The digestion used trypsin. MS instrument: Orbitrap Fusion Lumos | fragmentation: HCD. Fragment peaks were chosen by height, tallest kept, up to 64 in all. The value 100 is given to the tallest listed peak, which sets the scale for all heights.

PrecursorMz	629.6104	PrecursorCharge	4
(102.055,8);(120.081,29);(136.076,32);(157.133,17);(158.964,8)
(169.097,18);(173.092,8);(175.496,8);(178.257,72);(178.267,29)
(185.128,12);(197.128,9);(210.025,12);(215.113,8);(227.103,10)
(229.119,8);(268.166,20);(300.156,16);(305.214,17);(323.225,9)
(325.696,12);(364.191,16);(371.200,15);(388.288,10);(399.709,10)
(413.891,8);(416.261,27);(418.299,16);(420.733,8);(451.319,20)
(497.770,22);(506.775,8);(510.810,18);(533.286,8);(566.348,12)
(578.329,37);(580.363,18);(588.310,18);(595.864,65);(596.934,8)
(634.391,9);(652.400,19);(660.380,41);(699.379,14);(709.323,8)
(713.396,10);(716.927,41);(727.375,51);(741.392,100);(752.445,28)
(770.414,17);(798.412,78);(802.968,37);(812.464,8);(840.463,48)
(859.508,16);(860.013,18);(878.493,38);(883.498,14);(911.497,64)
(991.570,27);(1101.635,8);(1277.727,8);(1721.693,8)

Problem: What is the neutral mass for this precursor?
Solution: 2514.412 Da; that is (m/z − 1.00728) times 4.

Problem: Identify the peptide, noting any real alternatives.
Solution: REVENVAITALEGLK[TMTpro]GDLAGR
Estimated confidence: high, 99%

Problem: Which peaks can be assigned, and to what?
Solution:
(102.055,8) Imm-E;(120.081,29) ?;(136.076,32) ?;(157.133,17) ?;(158.964,8) ?
(169.097,18) ?;(173.092,8) ?;(175.496,8) ?;(178.257,72) ?;(178.267,29) ?
(185.128,12) ?;(197.128,9) ?;(210.025,12) ?;(215.113,8) y(2)-NH3;(227.103,10) ?
(229.119,8) ?;(268.166,20) ?;(300.156,16) int(LEG);(305.214,17) cleaved tag;(323.225,9) ?
(325.696,12) ?;(364.191,16) b(6)++;(371.200,15) ?;(388.288,10) ?;(399.709,10) b(7)++
(413.891,8) ?;(416.261,27) y(4);(418.299,16) ?;(420.733,8) ?;(451.319,20) ?
(497.770,22) b(9)-H2O++;(506.775,8) b(9)++;(510.810,18) y(7)++;(533.286,8) b(10)-H2O++;(566.348,12) ?
(578.329,37) ?;(580.363,18) ?;(588.310,18) y(6);(595.864,65) y(9)++;(596.934,8) ?
(634.391,9) ?;(652.400,19) ?;(660.380,41) y(10)++;(699.379,14) a(6);(709.323,8) ?
(713.396,10) ?;(716.927,41) y(11)++;(727.375,51) b(6);(741.392,100) ?;(752.445,28) y(12)++
(770.414,17) a(7);(798.412,78) b(7);(802.968,37) y(13)++;(812.464,8) ?;(840.463,48) ?
(859.508,16) y(14)++;(860.013,18) y(14)++ isotope;(878.493,38) ?;(883.498,14) a(8);(911.497,64) b(8)
(991.570,27) ?;(1101.635,8) ?;(1277.727,8) ?;(1721.693,8) ?